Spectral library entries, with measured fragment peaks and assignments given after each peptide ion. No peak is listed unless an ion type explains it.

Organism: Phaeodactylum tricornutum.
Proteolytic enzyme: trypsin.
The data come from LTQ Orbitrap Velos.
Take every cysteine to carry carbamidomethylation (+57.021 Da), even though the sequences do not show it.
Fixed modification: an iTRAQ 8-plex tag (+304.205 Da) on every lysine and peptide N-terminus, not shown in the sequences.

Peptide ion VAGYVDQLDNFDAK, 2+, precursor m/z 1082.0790
(136.076 14) Y immonium;
(244.093 10) int. DQ;
(292.130 8) int. AGY;
(305.210 31) tag ion;
(343.161 5) int. VDQ;
(376.284 29) a1;
(378.166 3) int. YVD;
(404.278 100) b1;
(435.188 4) int. GYVD;
(447.322 5) a2;
(451.315 27) y1;
(475.315 29) b2;
(506.226 3) int. YVDQ;
(522.352 36) y2;
(532.337 35) b3;
(637.376 8) y3;
(667.407 30) a4;
(695.402 39) b4;
(784.444 5) y4;
(794.468 19) b5;
(898.489 12) y5;
(909.495 34) b6;
(1013.529 6) y6;
(1037.553 17) b7;
(1126.609 4) y7;
(1265.670 10) b9
Confidence in the match: almost certain

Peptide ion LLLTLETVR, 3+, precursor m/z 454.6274
(158.092 3) y1-NH3;
(173.128 2) int. TV-CO;
(175.119 18) y1;
(187.144 19) int. LT-CO;
(197.128 4) int. LT-H2O;
(199.181 4) int. LL-CO;
(201.124 2) int. TV;
(215.139 9) int. LT;
(227.174 2) int. LL;
(243.134 3) int. LE;
(257.161 3) y2-NH3;
(274.188 3) y2;
(305.210 14) tag ion;
(326.171 2) int. TLE-H2O;
(344.182 2) int. TLE;
(357.225 4) y3-H2O;
(358.205 3) y3-NH3;
(375.235 23) y3;
(390.299 6) a1;
(407.246 2) y7-H2O^2;
(418.294 100) b1;
(486.267 8) y4-H2O;
(503.384 8) a2;
(504.277 50) y4;
(531.378 74) b2;
(599.352 3) y5-H2O;
(616.465 2) a3;
(617.361 36) y5;
(644.462 16) b3;
(700.402 6) y6-H2O;
(718.409 57) y6;
(727.497 9) b4-H2O;
(745.507 4) b4;
(813.481 7) y7-H2O;
(831.494 18) y7;
(926.568 3) y8-H2O
Confidence in the match: almost certain